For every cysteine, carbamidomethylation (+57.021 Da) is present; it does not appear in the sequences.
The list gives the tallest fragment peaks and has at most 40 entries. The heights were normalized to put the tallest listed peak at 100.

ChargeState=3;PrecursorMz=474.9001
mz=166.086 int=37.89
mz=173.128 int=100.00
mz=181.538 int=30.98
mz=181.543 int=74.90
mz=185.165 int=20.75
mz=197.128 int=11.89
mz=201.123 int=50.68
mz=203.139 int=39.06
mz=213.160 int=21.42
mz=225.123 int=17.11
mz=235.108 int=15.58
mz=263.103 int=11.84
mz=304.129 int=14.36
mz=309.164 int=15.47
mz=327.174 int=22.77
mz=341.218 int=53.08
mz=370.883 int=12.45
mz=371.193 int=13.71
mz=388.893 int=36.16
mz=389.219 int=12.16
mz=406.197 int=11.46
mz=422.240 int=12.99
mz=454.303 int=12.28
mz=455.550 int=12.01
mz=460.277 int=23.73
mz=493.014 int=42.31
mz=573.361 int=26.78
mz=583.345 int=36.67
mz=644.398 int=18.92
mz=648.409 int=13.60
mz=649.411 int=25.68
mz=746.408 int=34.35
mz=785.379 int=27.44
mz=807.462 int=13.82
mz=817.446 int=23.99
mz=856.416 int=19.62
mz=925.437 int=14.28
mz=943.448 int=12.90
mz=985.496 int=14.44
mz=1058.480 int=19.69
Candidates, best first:
1. SLADIAREEASNF - 80%
Precursor neutral mass: 1421.678 Da
Ions assigned:
- y1, 166.09
- b2, 201.12
- b9, 985.50
- y2-NH3, 263.10
- a2, 173.13
- ADIA internal, 371.19

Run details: Derived from Homo sapiens. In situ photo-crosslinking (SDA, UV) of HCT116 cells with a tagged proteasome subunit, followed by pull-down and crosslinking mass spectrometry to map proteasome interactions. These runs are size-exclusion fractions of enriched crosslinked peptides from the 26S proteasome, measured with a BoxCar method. The digest was prepared with trypsin. Recorded on Orbitrap Eclipse.